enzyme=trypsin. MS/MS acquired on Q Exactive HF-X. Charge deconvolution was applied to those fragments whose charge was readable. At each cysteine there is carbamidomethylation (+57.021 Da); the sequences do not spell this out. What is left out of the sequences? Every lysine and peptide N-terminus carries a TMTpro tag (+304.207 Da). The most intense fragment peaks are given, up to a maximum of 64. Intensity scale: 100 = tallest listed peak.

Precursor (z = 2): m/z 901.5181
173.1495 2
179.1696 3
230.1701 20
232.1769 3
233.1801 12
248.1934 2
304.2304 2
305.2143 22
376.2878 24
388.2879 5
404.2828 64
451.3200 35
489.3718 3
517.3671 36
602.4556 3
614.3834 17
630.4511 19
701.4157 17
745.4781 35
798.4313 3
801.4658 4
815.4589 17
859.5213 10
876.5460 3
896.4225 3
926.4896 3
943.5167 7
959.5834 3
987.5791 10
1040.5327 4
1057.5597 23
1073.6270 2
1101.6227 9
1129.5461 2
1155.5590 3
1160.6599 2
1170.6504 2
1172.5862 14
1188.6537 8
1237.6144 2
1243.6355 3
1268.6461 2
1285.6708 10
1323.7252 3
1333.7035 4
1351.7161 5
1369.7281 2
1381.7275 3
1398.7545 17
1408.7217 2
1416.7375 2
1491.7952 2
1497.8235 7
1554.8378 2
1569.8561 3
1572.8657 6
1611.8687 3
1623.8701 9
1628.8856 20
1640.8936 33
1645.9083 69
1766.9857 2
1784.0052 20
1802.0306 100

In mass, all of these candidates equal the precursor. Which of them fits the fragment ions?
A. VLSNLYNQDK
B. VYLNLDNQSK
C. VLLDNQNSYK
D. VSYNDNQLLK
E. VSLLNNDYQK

The answer is C.

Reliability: 99%
Peak assignments: 451.3200 [y1]; 614.3834 [y2]; 701.4157 [y3]; 815.4589 [y4]; 943.5167 [y5]; 1057.5597 [y6]; 1172.5862 [y7]; 1285.6708 [y8]; 1398.7545 [y9]; 404.2828 [b1]; 517.3671 [b2]; 630.4511 [b3]; 745.4781 [b4]; 859.5213 [b5]; 987.5791 [b6]; 1101.6227 [b7]; 1188.6537 [b8]; 1351.7161 [b9]; 798.4313 [y4-NH3]; 926.4896 [y5-NH3]; 1040.5327 [y6-NH3]; 1155.5590 [y7-NH3]; 1268.6461 [y8-NH3]; 1381.7275 [y9-NH3]; 1170.6504 [b8-H2O]; 1333.7035 [b9-H2O]; 376.2878 [a1]; 489.3718 [a2]; 602.4556 [a3]; 959.5834 [a6]; 1073.6270 [a7]; 1160.6599 [a8]; 1323.7252 [a9]; 1802.0306 [parent]; 305.2143 [intact tag]